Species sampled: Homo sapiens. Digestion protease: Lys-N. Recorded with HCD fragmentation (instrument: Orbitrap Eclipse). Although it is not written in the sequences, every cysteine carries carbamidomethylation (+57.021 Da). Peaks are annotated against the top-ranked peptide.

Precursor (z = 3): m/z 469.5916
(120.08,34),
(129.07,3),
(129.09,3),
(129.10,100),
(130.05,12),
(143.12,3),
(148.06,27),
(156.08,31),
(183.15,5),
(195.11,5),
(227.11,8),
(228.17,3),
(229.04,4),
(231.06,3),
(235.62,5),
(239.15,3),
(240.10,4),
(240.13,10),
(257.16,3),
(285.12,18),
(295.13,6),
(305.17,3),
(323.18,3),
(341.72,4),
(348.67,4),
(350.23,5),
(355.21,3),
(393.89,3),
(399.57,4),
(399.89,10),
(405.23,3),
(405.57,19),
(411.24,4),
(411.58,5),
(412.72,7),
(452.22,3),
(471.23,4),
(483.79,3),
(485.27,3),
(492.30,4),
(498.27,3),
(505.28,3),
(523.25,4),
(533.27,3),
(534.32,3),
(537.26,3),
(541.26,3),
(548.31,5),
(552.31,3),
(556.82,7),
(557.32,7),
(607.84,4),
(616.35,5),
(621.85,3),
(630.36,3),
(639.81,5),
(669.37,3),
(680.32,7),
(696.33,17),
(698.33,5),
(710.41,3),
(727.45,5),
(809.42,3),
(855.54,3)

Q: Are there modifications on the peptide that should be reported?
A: No, none to report.

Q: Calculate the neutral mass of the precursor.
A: Neutral mass: 1405.753 Da; formula: (m/z − 1.00728) × 3.

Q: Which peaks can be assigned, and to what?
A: imm F at 120.08; y(1)-H2O at 130.05; y(1) at 148.06; b(2) at 228.17; y(2) at 295.13; b(9)-NH3(2+) at 483.79; VKQE internal at 485.27; b(9)(2+) at 492.30; KQEF internal at 533.27; b(10)-NH3(2+) at 548.31; b(10)(2+) at 556.82; b(10)(2+) isotope at 557.32; b(11)-NH3(2+) at 621.85; b(11)(2+) at 630.36; y(5) at 680.32; b(7) at 727.45; b(8) at 855.54

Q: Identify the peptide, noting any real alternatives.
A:
1. KVKANSVKQEFE [99%]

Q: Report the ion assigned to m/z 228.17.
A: m/z 228.17 is b(2): the first 2 residues (KV), charge 1+.